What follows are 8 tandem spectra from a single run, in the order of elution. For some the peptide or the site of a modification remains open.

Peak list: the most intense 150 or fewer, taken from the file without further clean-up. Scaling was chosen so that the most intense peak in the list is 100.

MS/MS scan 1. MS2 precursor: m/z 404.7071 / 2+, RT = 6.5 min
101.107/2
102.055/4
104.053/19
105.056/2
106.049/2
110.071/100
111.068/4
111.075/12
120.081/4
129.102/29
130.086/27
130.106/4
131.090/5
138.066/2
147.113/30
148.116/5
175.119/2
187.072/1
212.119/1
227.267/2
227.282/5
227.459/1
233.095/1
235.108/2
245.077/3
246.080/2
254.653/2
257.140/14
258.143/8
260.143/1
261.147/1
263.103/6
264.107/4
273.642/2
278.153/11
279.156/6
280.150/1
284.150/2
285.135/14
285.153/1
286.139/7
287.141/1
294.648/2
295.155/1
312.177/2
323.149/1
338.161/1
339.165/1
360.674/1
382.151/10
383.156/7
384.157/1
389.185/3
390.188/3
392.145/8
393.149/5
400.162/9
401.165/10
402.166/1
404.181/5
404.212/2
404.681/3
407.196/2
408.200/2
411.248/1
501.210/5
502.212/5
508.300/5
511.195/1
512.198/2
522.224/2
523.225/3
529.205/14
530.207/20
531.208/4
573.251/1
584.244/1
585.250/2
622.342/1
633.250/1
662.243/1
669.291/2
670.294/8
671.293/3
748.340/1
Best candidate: ADNPVHR 0.70; or something else 0.30
Fragment annotation: 110.071 is Imm-H | 111.075 is Imm-H isotope | 175.119 is y1 | 187.072 is b2 | 254.653 is y4++ | 295.155 is y2-NH3 | 312.177 is y2 | 360.674 is y6-NH3++ | 411.248 is y3 | 508.300 is y4 | 622.342 is y5

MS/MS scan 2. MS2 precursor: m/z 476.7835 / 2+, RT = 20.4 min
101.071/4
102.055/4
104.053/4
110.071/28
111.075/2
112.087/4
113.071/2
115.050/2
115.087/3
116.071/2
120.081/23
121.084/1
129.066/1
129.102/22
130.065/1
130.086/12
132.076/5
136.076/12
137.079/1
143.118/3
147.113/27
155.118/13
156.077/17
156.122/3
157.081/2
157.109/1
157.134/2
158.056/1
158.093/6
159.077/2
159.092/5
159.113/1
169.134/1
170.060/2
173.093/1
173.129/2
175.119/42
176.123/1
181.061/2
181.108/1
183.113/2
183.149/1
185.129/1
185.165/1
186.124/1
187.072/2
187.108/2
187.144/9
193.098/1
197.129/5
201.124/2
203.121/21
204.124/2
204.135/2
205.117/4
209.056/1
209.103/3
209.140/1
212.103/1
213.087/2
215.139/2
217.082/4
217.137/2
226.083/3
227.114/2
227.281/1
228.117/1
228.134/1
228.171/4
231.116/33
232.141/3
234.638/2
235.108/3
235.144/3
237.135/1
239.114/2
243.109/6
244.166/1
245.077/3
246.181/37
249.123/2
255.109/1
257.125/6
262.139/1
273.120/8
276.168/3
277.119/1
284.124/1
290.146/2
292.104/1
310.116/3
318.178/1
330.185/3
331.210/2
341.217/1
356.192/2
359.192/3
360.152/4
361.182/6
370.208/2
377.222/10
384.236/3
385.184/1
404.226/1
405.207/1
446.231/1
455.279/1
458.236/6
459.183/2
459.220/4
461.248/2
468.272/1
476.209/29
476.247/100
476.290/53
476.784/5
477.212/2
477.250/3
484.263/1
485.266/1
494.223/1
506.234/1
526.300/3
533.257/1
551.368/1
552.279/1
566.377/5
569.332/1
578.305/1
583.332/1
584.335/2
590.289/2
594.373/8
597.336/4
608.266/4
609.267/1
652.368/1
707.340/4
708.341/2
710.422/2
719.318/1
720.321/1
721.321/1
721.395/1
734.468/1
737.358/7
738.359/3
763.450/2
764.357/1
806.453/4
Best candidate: [Carbamyl]-ALRPLPDK 0.30; or something else 0.70
Fragment annotation: 112.087 is Imm-R-NH3 | 115.050 is b1 | 129.102 is y1-H2O | 130.086 is y1-NH3 | 147.113 is y1 | 228.134 is b2 | 232.141 is b4-H2O++ | 262.139 is y2 | 359.192 is y3 | 384.236 is b3 | 468.272 is parent-NH3++ | 476.784 is parent++ | 566.377 is a5 | 569.332 is y5 | 594.373 is b5 | 806.453 is b7

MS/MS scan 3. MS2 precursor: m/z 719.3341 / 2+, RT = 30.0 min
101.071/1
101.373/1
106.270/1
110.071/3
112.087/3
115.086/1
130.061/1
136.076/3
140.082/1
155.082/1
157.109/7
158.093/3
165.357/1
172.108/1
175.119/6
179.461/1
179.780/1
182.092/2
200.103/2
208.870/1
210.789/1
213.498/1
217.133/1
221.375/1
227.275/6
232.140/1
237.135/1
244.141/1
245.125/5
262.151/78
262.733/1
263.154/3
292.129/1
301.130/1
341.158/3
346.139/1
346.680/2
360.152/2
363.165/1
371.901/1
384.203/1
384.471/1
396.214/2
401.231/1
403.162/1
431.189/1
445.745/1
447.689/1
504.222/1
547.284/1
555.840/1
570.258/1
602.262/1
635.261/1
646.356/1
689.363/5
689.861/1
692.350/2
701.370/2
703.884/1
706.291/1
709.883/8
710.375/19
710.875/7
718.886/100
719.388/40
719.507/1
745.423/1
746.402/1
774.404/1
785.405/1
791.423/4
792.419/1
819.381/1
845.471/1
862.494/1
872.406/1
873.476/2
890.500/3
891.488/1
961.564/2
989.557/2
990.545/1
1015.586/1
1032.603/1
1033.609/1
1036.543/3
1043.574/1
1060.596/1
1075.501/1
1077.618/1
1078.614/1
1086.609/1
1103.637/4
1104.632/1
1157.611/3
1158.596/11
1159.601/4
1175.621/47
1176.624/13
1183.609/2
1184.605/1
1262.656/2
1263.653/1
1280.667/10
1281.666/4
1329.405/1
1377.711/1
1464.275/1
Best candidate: QAYGQALAMYHGQ 0.90
Modified residues: none; Monoisotopic mass: 1436.6507 Da; Bond coverage: 7 of 12
Fragment annotation: 101.071 is a1 | 110.071 is Imm-H | 136.076 is Imm-Y | 172.108 is a2 | 182.092 is b2-H2O | 200.103 is b2 | 341.158 is y3 | 346.139 is b3-NH3 | 363.165 is b3 | 403.162 is b4-NH3 | 504.222 is y4 | 602.262 is b6-NH3 | 635.261 is y5 | 706.291 is y6 | 785.405 is b8-H2O | 819.381 is y7 | 1075.501 is y10

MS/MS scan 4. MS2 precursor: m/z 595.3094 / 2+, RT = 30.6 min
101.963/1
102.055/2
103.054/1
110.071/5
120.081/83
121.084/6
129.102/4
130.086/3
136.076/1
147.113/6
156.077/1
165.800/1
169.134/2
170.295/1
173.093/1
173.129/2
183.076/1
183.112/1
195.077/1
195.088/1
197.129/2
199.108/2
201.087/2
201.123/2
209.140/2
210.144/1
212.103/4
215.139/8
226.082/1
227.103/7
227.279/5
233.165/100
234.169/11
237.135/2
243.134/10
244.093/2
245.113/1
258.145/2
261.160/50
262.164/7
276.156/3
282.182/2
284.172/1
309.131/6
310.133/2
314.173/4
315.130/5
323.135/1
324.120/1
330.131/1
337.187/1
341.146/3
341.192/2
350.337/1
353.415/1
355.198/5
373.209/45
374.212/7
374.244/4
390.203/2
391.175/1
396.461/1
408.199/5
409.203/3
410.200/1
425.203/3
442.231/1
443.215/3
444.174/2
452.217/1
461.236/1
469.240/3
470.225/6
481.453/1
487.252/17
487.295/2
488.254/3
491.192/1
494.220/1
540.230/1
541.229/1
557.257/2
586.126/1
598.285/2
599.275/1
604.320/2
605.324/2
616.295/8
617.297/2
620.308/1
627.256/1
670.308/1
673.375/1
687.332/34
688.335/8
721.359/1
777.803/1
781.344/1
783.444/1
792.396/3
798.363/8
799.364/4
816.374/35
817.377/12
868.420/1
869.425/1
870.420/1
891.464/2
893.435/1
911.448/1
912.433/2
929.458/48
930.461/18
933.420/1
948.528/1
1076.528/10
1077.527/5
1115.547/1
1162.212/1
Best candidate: LFLEAENPEK 0.99
Modified residues: none; Monoisotopic mass: 1188.6027 Da; Bond coverage: 9 of 9
Fragment annotation: 102.055 is Imm-E | 120.081 is Imm-F | 121.084 is Imm-F isotope | 129.102 is y1-H2O | 130.086 is y1-NH3 | 147.113 is y1 | 173.093 is internal-EA-CO | 183.076 is internal-EA-H2O | 199.108 is internal-PE-CO | 201.087 is internal-EA | 212.103 is internal-NP | 215.139 is internal-LE-CO | 226.082 is internal-EN-H2O | 227.103 is internal-PE | 233.165 is a2 | 234.169 is a2 isotope | 243.134 is internal-LE | 244.093 is internal-EN | 258.145 is y2-H2O | 261.160 is b2 | 262.164 is b2 isotope | 276.156 is y2 | 314.173 is internal-LEA | 315.130 is internal-AEN | 323.135 is internal-ENP-H2O | 330.131 is internal-EAE | 341.146 is internal-ENP | 355.198 is y3-H2O | 373.209 is y3 | 374.212 is y3 isotope | 374.244 is b3 | 390.203 is internal-FLE | 443.215 is internal-LEAE | 444.174 is internal-EAEN | 461.236 is internal-FLEA | 469.240 is y4-H2O | 470.225 is y4-NH3 | 487.252 is y4 | 488.254 is y4 isotope | 598.285 is y5-H2O | 616.295 is y5 | 617.297 is y5 isotope | 670.308 is y6-NH3 | 687.332 is y6 | 688.335 is y6 isotope | 798.363 is y7-H2O | 799.364 is y7-H2O isotope | 816.374 is y7 | 817.377 is y7 isotope | 911.448 is y8-H2O | 912.433 is y8-NH3 | 929.458 is y8 | 930.461 is y8 isotope | 1076.528 is y9 | 1077.527 is y9 isotope

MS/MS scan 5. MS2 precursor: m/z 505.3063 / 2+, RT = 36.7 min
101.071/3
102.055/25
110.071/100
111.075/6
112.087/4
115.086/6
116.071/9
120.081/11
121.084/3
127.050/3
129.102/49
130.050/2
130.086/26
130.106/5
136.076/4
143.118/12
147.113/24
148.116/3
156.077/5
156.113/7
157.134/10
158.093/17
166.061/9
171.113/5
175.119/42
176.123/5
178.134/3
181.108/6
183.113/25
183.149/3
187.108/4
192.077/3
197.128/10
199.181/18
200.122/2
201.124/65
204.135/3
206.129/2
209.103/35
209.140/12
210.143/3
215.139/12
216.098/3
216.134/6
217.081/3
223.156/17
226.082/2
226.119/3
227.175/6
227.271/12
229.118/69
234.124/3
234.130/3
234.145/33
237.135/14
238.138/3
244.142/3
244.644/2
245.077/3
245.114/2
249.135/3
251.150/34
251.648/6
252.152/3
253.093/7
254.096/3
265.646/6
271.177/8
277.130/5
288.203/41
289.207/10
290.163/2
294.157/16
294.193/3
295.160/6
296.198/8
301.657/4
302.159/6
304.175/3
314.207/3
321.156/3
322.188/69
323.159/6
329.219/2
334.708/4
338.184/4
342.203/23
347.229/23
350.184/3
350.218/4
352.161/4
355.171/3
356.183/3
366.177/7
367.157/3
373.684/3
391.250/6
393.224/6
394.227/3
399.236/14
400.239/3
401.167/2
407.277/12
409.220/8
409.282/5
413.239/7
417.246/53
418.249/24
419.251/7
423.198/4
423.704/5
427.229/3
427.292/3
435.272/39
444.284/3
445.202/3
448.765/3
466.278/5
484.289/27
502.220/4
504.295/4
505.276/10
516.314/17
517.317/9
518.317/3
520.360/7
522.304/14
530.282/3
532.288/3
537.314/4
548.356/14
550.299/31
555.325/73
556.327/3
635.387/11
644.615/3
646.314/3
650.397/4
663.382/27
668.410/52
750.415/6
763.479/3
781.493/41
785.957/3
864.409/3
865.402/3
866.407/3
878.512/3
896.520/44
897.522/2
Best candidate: LDLIAHISK 0.99
Modified residues: none; Monoisotopic mass: 1008.5968 Da; Bond coverage: 8 of 8
Fragment annotation: 110.071 is Imm-H | 111.075 is Imm-H isotope | 129.102 is y1-H2O | 130.086 is y1-NH3 | 130.106 is y1-H2O isotope | 147.113 is y1 | 148.116 is y1 isotope | 181.108 is internal-AH-CO | 199.181 is internal-LI-CO | 201.124 is a2 | 209.103 is internal-AH | 216.134 is y2-H2O | 223.156 is internal-HI-CO | 227.175 is internal-LI | 229.118 is b2 | 234.145 is y2 | 251.150 is internal-HI | 252.152 is internal-HI isotope | 314.207 is a3 | 322.188 is internal-IAH | 329.219 is y3-H2O | 334.708 is y6++ | 338.184 is internal-HIS | 342.203 is b3 | 347.229 is y3 | 391.250 is y7++ | 409.220 is internal-AHIS | 413.239 is internal-DLIA | 435.272 is internal-LIAH | 448.765 is y8++ | 466.278 is y4-H2O | 484.289 is y4 | 537.314 is y5-H2O | 555.325 is y5 | 556.327 is y5 isotope | 635.387 is a6 | 650.397 is y6-H2O | 663.382 is b6 | 668.410 is y6 | 763.479 is y7-H2O | 781.493 is y7 | 878.512 is y8-H2O | 896.520 is y8 | 897.522 is y8 isotope

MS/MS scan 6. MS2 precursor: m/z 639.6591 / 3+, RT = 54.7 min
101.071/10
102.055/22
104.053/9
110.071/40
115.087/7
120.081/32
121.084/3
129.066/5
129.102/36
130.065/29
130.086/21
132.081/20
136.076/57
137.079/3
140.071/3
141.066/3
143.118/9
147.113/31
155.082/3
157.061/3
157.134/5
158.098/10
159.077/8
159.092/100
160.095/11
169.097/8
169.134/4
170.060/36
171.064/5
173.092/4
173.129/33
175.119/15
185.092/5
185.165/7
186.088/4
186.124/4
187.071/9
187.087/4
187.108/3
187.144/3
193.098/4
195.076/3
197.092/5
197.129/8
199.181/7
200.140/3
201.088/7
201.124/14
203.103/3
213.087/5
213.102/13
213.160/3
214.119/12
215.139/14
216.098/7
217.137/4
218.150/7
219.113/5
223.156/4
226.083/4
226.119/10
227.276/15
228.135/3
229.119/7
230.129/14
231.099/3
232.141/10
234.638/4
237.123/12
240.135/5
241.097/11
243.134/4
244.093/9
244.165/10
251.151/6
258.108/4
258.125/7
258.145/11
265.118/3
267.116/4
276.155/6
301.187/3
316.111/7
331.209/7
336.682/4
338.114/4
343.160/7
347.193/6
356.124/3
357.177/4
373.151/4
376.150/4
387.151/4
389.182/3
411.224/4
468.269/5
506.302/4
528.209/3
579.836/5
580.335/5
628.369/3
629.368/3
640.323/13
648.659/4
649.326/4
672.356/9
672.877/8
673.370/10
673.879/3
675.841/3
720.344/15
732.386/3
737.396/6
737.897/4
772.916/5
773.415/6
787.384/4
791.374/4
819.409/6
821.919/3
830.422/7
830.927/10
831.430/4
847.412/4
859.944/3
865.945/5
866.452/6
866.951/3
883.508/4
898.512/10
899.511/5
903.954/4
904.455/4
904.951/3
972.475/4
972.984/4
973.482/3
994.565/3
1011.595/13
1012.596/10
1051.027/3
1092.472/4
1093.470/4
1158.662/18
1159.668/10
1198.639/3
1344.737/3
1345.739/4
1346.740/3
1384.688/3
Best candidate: WADAEWFLNRPALAEK 0.99
Modified residues: none; Monoisotopic mass: 1915.9581 Da; Bond coverage: 12 of 15
Fragment annotation: 102.055 is Imm-E | 120.081 is Imm-F | 121.084 is Imm-F isotope | 129.102 is y1-H2O | 130.086 is y1-NH3 | 147.113 is y1 | 159.092 is Imm-W | 160.095 is Imm-W isotope | 230.129 is a2 | 258.108 is internal-ADA | 258.125 is b2 | 258.145 is y2-H2O | 276.155 is y2 | 347.193 is y3 | 373.151 is b3 | 387.151 is internal-ADAE | 506.302 is y9++ | 579.836 is y10++ | 580.335 is y10++ isotope | 628.369 is y6 | 672.877 is y11++ | 720.344 is b12-H2O++ | 737.396 is y12++ | 737.897 is y12++ isotope | 772.916 is y13++ | 773.415 is y13++ isotope | 821.919 is y14-NH3++ | 830.422 is y14++ | 830.927 is y14++ isotope | 831.430 is y14++ 2nd isotope | 865.945 is y15++ | 866.452 is y15++ isotope | 866.951 is y15++ 2nd isotope | 898.512 is y8 | 899.511 is y8 isotope | 994.565 is y9-NH3 | 1011.595 is y9 | 1012.596 is y9 isotope | 1158.662 is y10 | 1159.668 is y10 isotope | 1344.737 is y11 | 1345.739 is y11 isotope | 1346.740 is y11 2nd isotope

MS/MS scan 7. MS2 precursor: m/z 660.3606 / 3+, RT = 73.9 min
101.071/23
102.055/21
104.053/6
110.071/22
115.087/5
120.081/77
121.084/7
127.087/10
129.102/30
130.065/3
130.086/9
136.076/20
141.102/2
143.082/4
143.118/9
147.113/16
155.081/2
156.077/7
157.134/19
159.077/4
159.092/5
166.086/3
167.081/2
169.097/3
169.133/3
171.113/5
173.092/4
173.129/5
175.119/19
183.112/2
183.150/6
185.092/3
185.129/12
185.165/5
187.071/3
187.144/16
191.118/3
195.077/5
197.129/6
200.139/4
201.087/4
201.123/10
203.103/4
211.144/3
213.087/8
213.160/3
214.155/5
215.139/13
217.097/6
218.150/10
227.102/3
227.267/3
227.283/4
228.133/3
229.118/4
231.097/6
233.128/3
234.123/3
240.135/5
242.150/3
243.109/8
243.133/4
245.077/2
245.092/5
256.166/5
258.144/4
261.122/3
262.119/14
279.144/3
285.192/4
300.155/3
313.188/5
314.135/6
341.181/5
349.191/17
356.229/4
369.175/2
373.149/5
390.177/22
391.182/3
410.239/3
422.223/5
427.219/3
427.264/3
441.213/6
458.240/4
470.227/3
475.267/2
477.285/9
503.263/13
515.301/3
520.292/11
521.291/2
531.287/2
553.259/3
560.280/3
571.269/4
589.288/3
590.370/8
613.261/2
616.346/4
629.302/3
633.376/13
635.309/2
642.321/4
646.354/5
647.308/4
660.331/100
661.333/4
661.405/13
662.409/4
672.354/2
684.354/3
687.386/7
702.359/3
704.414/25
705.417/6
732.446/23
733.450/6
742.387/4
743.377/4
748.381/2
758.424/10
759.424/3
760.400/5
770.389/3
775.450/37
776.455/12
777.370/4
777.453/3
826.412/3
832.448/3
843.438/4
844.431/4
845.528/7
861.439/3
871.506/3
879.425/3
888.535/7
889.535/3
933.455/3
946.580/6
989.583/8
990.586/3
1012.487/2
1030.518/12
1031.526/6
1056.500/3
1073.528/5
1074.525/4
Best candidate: FNQIGSLTETLAAIK[Carbamyl]MAK 0.90
Modified residues: carbamylation on K15; Monoisotopic mass: 1978.0557 Da; Bond coverage: 14 of 17
Fragment annotation: 101.071 is Imm-Q | 102.055 is Imm-E | 104.053 is Imm-M | 115.087 is internal-AA-CO | 120.081 is Imm-F | 121.084 is Imm-F isotope | 129.102 is y1-H2O | 130.086 is y1-NH3 | 143.082 is internal-AA | 143.118 is internal-IG-CO | 147.113 is y1 | 157.134 is internal-LA-CO | 171.113 is internal-IG | 185.129 is internal-LA | 187.144 is internal-LT-CO | 197.129 is internal-LT-H2O | 200.139 is y2-H2O | 201.123 is y2-NH3 | 203.103 is internal-TE-CO | 213.087 is internal-TE-H2O | 214.155 is internal-QI-CO | 215.139 is internal-LT | 218.150 is y2 | 231.097 is internal-TE | 234.123 is a2 | 240.135 is internal-IGS-H2O | 242.150 is internal-QI | 243.109 is internal-NQ | 245.092 is b2-NH3 | 256.166 is internal-LAA | 258.144 is internal-IGS | 262.119 is b2 | 285.192 is internal-IK[Carbamyl] | 349.191 is y3 | 356.229 is internal-AIK[Carbamyl] | 373.149 is b3-NH3 | 390.177 is b3 | 391.182 is b3 isotope | 427.264 is internal-AAIK[Carbamyl] | 475.267 is a4 | 503.263 is b4 | 520.292 is y4 | 521.291 is y4 isotope | 560.280 is b5 | 616.346 is y5-NH3 | 629.302 is b6-H2O | 633.376 is y5 | 687.386 is y6-NH3 | 704.414 is y6 | 705.417 is y6 isotope | 742.387 is b7-H2O | 743.377 is b7-NH3 | 758.424 is y7-NH3 | 759.424 is y7-NH3 isotope | 760.400 is b7 | 775.450 is y7 | 776.455 is y7 isotope | 777.453 is y7 2nd isotope | 843.438 is b8-H2O | 871.506 is y8-NH3 | 888.535 is y8 | 889.535 is y8 isotope | 989.583 is y9 | 990.586 is y9 isotope | 1073.528 is b10-H2O | 1074.525 is b10-H2O isotope

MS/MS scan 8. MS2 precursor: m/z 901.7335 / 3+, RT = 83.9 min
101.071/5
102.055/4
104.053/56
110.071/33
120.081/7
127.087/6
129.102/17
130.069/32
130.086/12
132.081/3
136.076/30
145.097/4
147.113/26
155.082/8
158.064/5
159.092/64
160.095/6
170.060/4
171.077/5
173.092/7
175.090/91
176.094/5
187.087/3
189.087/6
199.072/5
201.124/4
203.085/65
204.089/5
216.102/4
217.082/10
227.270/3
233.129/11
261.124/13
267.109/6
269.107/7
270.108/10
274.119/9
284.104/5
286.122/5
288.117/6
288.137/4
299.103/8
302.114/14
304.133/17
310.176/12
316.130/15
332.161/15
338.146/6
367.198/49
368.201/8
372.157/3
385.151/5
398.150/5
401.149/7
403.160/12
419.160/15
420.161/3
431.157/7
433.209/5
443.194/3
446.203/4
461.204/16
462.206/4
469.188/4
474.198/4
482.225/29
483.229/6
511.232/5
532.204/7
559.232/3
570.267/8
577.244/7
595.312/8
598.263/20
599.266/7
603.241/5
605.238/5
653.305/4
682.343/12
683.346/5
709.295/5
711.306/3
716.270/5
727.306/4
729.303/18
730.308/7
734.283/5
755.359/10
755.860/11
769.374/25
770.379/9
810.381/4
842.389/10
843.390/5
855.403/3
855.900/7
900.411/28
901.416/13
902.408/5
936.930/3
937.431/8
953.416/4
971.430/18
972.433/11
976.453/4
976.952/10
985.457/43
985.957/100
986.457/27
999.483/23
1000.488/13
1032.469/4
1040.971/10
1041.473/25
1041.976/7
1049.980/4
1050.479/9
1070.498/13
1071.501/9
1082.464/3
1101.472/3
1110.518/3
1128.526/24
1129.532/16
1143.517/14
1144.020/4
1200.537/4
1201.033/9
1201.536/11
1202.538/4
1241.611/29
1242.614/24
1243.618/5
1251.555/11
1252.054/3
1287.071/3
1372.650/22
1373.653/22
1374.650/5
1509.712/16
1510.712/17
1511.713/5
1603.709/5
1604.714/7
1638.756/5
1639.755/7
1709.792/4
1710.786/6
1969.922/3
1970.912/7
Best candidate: MATDWEPYAEHMLEVMSSIDGYK 0.98
Modified residues: none; Monoisotopic mass: 2702.1703 Da; Bond coverage: 20 of 22
Fragment annotation: 102.055 is Imm-E | 104.053 is Imm-M | 110.071 is Imm-H | 129.102 is y1-H2O | 130.086 is y1-NH3 | 136.076 is Imm-Y | 145.097 is internal-AT-CO | 147.113 is y1 | 155.082 is internal-AT-H2O | 159.092 is Imm-W | 160.095 is Imm-W isotope | 173.092 is internal-AT | 175.090 is a2 | 176.094 is a2 isotope | 189.087 is internal-TD-CO | 199.072 is internal-TD-H2O | 201.124 is internal-SI | 203.085 is b2 | 204.089 is b2 isotope | 217.082 is internal-TD | 233.129 is internal-PY-CO | 261.124 is internal-PY | 267.109 is internal-EH | 269.107 is internal-HM | 270.108 is internal-ATD-H2O | 274.119 is internal-DW-CO | 286.122 is b3-H2O | 288.117 is internal-ATD | 288.137 is internal-WE-CO | 302.114 is internal-DW | 304.133 is b3 | 310.176 is y2 | 316.130 is internal-WE | 332.161 is internal-PYA | 338.146 is internal-AEH | 367.198 is y3 | 368.201 is y3 isotope | 385.151 is internal-TDW-H2O | 398.150 is internal-EHM | 401.149 is b4-H2O | 403.160 is internal-TDW | 419.160 is b4 | 420.161 is b4 isotope | 431.157 is internal-DWE | 461.204 is internal-EPYA | 462.206 is internal-EPYA isotope | 469.188 is internal-AEHM | 474.198 is internal-ATDW | 482.225 is y4 | 483.229 is y4 isotope | 511.232 is internal-EHML | 532.204 is internal-TDWE | 577.244 is a5 | 595.312 is y5 | 598.263 is internal-PYAEH | 599.266 is internal-PYAEH isotope | 605.238 is b5 | 682.343 is y6 | 683.346 is y6 isotope | 716.270 is b6-H2O | 729.303 is internal-PYAEHM | 730.308 is internal-PYAEHM isotope | 734.283 is b6 | 755.359 is y13++ | 755.860 is y13++ isotope | 769.374 is y7 | 770.379 is y7 isotope | 855.403 is y15++ | 855.900 is y15++ isotope | 936.930 is y16++ | 976.453 is y17-H2O++ | 976.952 is y17-NH3++ | 985.457 is y17++ | 985.957 is y17++ isotope | 986.457 is y17++ 2nd isotope | 999.483 is y9 | 1000.488 is y9 isotope | 1040.971 is y18-H2O++ | 1041.473 is y18-NH3++ | 1041.976 is y18-NH3++ isotope | 1049.980 is y18++ | 1110.518 is y10-H2O | 1128.526 is y10 | 1129.532 is y10 isotope | 1200.537 is y20++ | 1201.033 is y20++ isotope | 1201.536 is y20++ 2nd isotope | 1241.611 is y11 | 1242.614 is y11 isotope | 1243.618 is y11 2nd isotope | 1372.650 is y12 | 1373.653 is y12 isotope | 1374.650 is y12 2nd isotope | 1509.712 is y13 | 1510.712 is y13 isotope | 1511.713 is y13 2nd isotope | 1638.756 is y14 | 1639.755 is y14 isotope | 1709.792 is y15 | 1710.786 is y15 isotope | 1969.922 is y17 | 1970.912 is y17 isotope

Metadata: The digest was prepared with trypsin. Fragmented by HCD.